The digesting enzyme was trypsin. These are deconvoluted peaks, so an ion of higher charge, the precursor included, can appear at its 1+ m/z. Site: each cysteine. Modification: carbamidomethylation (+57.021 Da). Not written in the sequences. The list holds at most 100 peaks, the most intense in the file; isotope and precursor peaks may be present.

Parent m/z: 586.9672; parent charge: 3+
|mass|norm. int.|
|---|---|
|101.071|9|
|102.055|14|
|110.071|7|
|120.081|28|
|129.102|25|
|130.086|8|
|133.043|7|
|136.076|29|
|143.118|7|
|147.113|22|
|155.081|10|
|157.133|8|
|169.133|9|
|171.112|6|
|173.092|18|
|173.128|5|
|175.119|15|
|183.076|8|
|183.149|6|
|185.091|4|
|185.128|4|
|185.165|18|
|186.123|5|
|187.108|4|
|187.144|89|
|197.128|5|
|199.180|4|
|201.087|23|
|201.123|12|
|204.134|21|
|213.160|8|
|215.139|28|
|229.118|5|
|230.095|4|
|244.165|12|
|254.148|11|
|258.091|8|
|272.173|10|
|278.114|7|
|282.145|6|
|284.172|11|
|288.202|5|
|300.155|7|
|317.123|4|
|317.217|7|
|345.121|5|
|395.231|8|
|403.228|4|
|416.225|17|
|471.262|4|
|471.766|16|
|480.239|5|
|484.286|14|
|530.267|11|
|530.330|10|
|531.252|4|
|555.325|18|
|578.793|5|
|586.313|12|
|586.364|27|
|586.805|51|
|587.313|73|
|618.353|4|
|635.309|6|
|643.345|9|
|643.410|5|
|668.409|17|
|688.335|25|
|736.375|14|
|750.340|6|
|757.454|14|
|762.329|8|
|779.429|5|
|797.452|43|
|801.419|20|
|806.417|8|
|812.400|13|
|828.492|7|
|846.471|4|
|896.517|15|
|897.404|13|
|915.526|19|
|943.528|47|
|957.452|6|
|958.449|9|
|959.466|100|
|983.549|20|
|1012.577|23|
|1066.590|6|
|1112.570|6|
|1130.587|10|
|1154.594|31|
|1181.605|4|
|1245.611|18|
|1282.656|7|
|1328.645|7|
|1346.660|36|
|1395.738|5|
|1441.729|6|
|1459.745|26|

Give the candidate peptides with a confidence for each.
EAVLTDM[Oxidation]SVELASLHK
Probability correct: 99%

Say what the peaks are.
{"102.055": "a1", "110.071": "imm(H)", "129.102": "y1-H2O", "130.086": "y1-NH3", "147.113": "y1", "173.092": "a2", "183.076": "b2-H2O", "201.087": "b2", "282.145": "b3-H2O", "284.172": "y2", "300.155": "b3", "395.231": "b4-H2O", "484.286": "y4", "555.325": "y5", "668.409": "y6", "797.452": "y7", "806.417": "y15-H2O++", "896.517": "y8", "983.549": "y9", "1066.590": "y10-CH4SO", "1112.570": "y10-H2O", "1130.587": "y10", "1245.611": "y11", "1282.656": "y12-CH4SO", "1328.645": "y12-H2O", "1346.660": "y12", "1395.738": "y13-CH4SO", "1441.729": "y13-H2O", "1459.745": "y13"}

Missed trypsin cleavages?
Missed sites: 0.

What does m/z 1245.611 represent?
The peak at m/z 1245.611 is assigned to y11, which represents the last 11 residues (DMSVELASLHK), charge 1+.